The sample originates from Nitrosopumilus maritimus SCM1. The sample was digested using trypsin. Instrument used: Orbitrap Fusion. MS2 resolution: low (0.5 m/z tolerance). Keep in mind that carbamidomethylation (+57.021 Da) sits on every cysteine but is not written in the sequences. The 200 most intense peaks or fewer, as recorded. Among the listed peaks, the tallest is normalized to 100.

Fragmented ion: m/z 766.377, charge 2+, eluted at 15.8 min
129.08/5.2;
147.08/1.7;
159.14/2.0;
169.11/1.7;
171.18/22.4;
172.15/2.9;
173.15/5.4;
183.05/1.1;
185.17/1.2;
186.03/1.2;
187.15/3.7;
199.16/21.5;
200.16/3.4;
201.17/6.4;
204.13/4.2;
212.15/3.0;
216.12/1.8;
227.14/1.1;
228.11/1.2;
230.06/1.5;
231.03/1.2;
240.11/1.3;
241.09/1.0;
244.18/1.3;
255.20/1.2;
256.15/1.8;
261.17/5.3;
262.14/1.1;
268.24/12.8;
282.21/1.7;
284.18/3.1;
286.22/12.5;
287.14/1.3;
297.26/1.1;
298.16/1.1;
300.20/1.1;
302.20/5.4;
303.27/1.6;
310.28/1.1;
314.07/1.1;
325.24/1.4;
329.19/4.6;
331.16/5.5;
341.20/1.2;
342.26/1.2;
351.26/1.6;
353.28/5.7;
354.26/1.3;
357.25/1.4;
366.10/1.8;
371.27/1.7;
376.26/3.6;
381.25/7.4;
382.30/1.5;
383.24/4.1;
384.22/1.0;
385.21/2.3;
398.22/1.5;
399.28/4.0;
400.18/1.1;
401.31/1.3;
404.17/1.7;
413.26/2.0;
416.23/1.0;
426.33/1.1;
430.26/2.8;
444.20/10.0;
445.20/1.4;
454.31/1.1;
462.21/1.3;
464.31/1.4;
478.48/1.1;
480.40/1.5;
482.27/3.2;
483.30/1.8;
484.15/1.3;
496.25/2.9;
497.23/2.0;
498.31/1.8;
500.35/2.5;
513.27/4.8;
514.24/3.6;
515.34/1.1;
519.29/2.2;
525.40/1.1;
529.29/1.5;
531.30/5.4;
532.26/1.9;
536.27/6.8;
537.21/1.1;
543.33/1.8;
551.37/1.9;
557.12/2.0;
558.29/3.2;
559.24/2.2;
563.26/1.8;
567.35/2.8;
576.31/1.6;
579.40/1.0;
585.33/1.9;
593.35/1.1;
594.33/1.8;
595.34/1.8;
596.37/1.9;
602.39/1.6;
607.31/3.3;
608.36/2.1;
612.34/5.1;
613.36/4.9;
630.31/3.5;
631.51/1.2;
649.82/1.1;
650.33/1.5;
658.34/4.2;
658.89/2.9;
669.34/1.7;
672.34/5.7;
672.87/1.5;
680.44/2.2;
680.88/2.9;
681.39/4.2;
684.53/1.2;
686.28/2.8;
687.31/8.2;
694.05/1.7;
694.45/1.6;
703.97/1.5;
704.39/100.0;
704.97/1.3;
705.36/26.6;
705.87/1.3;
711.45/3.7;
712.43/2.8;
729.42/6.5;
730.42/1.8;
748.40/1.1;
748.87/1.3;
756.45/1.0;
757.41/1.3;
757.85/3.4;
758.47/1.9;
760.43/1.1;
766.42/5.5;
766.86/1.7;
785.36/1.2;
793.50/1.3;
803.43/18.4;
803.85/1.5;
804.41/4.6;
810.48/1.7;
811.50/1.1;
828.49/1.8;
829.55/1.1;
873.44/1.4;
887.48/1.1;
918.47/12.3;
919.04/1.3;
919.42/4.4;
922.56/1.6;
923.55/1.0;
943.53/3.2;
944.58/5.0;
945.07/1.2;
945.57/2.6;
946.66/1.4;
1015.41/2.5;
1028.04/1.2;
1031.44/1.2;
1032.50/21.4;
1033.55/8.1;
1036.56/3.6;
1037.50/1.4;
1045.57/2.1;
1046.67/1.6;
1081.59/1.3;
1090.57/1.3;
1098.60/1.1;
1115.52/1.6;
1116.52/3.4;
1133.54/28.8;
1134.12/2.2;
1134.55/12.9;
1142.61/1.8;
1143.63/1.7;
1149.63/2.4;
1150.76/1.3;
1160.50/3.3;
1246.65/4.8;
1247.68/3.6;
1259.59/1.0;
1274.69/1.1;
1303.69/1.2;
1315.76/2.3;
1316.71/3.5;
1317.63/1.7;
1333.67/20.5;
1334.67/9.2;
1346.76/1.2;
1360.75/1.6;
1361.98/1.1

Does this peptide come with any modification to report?
No modification to report.

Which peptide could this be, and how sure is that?
1. VVSLTNDVPACDNK (confidence 99%)

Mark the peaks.
a2 (171.18), b2 (199.16), y2 (261.17), b3-H2O (268.24), b3 (286.22), y3 (376.26), b4-H2O (381.25), b4-H2O iso1 (382.30), b4 (399.28), b4 iso1 (400.18), b5-H2O (482.27), b5 (500.35), y4-NH3 (519.29), y4 (536.27), y4 iso1 (537.21), y10^2+ (567.35), y5 (607.31), y6-H2O (686.28), y6-NH3 (687.31), y6 (704.39), b7-H2O (711.45), b7 (729.42), b7 iso1 (730.42), y7 (803.43), y8 (918.47), y9 (1032.50), y9 iso1 (1033.55), y10-NH3 (1116.52), y10 (1133.54), y11 (1246.65), y11 iso1 (1247.68), y12-NH3 (1316.71), y12-NH3 iso1 (1317.63), y12 (1333.67), y12 iso1 (1334.67)